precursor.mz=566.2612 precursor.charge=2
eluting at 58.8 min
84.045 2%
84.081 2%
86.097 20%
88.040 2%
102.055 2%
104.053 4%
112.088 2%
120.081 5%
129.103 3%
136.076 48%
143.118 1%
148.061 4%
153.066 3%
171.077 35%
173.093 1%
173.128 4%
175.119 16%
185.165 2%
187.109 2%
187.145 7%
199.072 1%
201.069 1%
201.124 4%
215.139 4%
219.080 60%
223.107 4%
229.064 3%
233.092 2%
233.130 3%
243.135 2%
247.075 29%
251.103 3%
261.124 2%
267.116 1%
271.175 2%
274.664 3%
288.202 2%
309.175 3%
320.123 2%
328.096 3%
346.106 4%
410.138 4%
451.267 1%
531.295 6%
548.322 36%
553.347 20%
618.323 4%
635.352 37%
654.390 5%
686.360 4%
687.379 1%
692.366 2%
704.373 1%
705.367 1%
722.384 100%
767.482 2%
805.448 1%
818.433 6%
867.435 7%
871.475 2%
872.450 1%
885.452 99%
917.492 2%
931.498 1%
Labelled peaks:
- 175.119: y1
- 288.202: y2
- 451.267: y3
- 548.322: y4
- 274.664: y4++
- 635.352: y5
- 722.384: y6
- 885.452: y7
- 247.075: b2
- 410.138: b3
- 271.175: y2-NH3
- 531.295: y4-NH3
- 618.323: y5-NH3
- 309.175: y5-H2O++
- 704.373: y6-H2O
- 867.435: y7-H2O
- 229.064: b2-H2O
- 88.040: a1
- 219.080: a2
- 223.107: internal YS-CO
- 233.092: internal YS-H2O
- 233.130: internal PY-CO
- 251.103: internal YS
- 261.124: internal PY
- 86.097: imm L/I
- 104.053: imm M
- 112.088: imm R-NH3
- 136.076: imm Y
Potential peptides:
1. DMYSSPYLR | 0.99
Calculated mass: 1130.5066 Da; Mass error: +1.1 ppm; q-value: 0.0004; From protein: TRPM8 channel-associated factor 1 (TCAF1, Q9Y4C2); Location: 515-523; Protein's organism: Homo sapiens

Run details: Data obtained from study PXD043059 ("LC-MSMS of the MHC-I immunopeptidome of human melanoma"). Source species: Homo sapiens. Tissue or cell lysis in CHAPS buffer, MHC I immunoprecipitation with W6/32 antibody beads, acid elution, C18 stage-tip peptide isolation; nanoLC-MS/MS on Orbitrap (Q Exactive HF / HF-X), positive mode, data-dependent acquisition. Experimental condition: extract: MHC class I immunoprecipitated peptides. The peptides under study were measured in the absence of a protease digestion step.